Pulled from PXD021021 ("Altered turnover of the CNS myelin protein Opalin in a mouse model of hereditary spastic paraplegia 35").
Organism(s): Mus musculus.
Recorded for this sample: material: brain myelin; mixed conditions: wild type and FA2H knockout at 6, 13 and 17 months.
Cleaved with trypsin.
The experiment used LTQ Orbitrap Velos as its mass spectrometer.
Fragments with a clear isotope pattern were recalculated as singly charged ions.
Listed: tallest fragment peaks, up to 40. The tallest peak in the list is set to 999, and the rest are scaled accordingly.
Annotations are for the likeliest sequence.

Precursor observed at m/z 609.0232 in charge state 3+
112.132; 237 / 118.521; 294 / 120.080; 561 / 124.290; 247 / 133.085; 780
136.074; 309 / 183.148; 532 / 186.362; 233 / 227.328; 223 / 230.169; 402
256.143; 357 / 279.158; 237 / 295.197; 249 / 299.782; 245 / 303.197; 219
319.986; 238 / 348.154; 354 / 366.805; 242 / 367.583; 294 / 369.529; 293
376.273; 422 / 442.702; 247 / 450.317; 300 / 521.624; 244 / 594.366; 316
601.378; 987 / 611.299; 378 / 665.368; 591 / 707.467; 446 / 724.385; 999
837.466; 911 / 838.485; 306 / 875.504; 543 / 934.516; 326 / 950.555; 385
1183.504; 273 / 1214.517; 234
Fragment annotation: 376.273: y1 +K[TMT6plex] | 665.368: y4 +DSS | 875.504: y6 +PL | 611.299: b3 +[TMT6plex]-MSY | 724.385: b4 +L | 837.466: b5 +L | 950.555: b6 +L | 136.074: imm(Y) | 230.169: cleaved tag
Call: [TMT6plex]-MSYLLLPLDSSK[TMT6plex]
Estimated confidence: secure
Other possibilities: n/a
Modifications: a TMT 6/10/11-plex tag on the N-terminus and a TMT 6/10/11-plex tag on K12; Formula: C78[13C]8H143N15[15N]2O23S; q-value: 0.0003; Organism: Mus musculus